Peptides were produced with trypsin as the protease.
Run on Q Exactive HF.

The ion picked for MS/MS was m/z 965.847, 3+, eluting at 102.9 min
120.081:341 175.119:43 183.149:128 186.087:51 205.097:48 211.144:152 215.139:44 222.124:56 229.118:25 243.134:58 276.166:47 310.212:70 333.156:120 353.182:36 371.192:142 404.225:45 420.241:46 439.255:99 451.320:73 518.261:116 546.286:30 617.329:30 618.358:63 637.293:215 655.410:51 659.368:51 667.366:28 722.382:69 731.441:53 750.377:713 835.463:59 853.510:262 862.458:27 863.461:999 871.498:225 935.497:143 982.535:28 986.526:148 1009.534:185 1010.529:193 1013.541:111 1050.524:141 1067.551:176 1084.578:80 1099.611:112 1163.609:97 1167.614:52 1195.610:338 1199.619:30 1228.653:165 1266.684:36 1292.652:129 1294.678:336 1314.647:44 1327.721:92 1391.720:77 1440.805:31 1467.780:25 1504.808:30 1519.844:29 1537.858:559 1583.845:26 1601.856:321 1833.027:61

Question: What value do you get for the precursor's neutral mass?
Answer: The calculation (m/z − 1.00728) × 3 returns 2894.519 Da.

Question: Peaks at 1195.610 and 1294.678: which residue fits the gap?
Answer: The gap amounts to 99.068; the matching residue is valine (V) at residue mass 99.068.

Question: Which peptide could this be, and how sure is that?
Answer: [TMTpro]-DGC[Carbamidomethyl]LLFGQVPLVEIDGM[Oxidation]LLTQTR (0.99)

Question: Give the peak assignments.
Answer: y1 at 175.12, y2 at 276.17, y3 at 404.23, y5 at 618.36, y6 at 731.44, y8 at 935.50, y9 at 1050.52, y10 at 1163.61, y11 at 1292.65, y14 at 1601.86, b1 at 420.24, b3 at 637.29, b4 at 750.38, b5 at 863.46, b6 at 1010.53, b7 at 1067.55, b8 at 1195.61, b9 at 1294.68, b10 at 1391.72, b11 at 1504.81, y8-CH4SO at 871.50, y9-CH4SO at 986.53, y10-CH4SO at 1099.61, y11-CH4SO at 1228.65, y12-CH4SO at 1327.72, y13-CH4SO at 1440.81, y14-CH4SO at 1537.86, y14-H2O at 1583.85, a4 at 722.38, a5 at 835.46, a6 at 982.54, a8 at 1167.61, a9 at 1266.68, int PL-CO at 183.15, int GQ at 186.09, int FG at 205.10, int PL at 211.14, int LT at 215.14, int VE at 229.12, int EI at 243.13, int VPL at 310.21, int FGQ at 333.16, int PLVE at 439.26, int PLVEID at 667.37, imm F at 120.08